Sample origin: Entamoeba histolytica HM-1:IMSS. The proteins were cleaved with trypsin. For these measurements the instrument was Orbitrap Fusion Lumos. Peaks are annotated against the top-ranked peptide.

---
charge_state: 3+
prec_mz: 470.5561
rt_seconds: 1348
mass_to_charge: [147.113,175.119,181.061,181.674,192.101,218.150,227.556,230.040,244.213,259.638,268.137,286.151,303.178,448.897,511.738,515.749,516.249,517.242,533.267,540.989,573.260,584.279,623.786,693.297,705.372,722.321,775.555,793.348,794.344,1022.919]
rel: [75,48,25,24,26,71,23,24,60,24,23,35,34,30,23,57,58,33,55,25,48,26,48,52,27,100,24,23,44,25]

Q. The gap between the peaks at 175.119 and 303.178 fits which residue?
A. The match is glutamine (Q): gap 128.059, residue mass 128.059.

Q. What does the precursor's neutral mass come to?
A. A neutral mass of 1408.646 Da follows from (m/z − 1.00728) × 3.

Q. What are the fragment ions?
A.
* 175.119 = y1 +R
* 303.178 = y2 +Q
* 533.267 = y4 +TE
* 693.297 = y5 +C(cam)
* 794.344 = y6 +T
* 517.242 = b4
* 286.151 = y2-NH3

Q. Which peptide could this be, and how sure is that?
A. KVEC(cam)VTC(cam)TEQR (very high)